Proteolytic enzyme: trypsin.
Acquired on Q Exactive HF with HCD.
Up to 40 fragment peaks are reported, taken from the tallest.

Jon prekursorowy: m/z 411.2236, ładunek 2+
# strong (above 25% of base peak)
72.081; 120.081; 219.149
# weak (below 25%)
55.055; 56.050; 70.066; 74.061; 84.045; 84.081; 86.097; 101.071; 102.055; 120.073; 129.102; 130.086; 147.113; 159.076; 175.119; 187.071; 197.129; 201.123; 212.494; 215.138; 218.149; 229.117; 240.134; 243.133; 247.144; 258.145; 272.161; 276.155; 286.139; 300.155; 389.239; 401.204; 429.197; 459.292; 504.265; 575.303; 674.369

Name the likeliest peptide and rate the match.
FVADLEK
Conf.: 99%
Close rivals: none

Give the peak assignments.
immonium V 72.081; immonium E-H2O 84.045; immonium K-NH3 84.081; immonium L/I 86.097; immonium E 102.055; immonium F 120.081; y1-H2O 129.102; y1-NH3 130.086; y1 147.113; int. AD-CO 159.076; int. AD 187.071; int. DL-CO 201.123; int. LE-CO 215.138; a2 219.149; int. DL 229.117; int. LE 243.133; b2 247.144; y2-H2O 258.145; y2 276.155; int. VAD 286.139; int. ADL 300.155; y3 389.239; int. ADLE 429.197; y4 504.265; y5 575.303; y6 674.369

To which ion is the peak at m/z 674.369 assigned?
The identity of the m/z 674.369 peak is y6: the last 6 residues (VADLEK), charge 1+.

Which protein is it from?
Uridine kinase (udk, A0ABM9MZ21), residues 70 to 76.